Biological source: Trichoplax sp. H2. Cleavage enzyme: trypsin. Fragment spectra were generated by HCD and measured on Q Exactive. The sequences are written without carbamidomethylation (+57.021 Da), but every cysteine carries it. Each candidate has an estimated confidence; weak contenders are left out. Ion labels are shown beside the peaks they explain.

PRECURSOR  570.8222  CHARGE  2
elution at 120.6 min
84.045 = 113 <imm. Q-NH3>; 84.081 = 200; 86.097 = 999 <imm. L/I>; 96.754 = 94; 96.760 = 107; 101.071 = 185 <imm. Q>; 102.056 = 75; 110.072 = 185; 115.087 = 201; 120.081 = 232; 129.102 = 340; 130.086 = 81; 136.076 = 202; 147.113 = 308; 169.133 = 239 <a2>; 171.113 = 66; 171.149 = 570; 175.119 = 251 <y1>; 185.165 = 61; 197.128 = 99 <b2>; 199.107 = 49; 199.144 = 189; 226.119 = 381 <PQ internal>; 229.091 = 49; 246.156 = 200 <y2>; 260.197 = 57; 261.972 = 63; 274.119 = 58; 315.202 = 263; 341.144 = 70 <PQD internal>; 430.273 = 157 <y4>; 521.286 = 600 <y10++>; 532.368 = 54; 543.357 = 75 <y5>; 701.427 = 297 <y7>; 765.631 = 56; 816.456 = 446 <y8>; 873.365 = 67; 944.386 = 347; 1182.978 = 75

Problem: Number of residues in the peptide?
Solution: It contains 11 residues.

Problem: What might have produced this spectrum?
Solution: VPQDSAILAAR
Match confidence: high, 99%
Alternative assignments: none close

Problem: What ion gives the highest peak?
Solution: Peak m/z 86.097 -> imm. L/I: the immonium ion of leucine or isoleucine.

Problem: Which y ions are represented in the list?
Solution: y1, y2, y4, y5, y7, y8 and y10.

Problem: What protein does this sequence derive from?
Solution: Extracellular Endonuclease subunit A domain-containing protein (TRIADDRAFT_58865, B3S3W0, Trichoplax adhaerens), residues 506 to 516.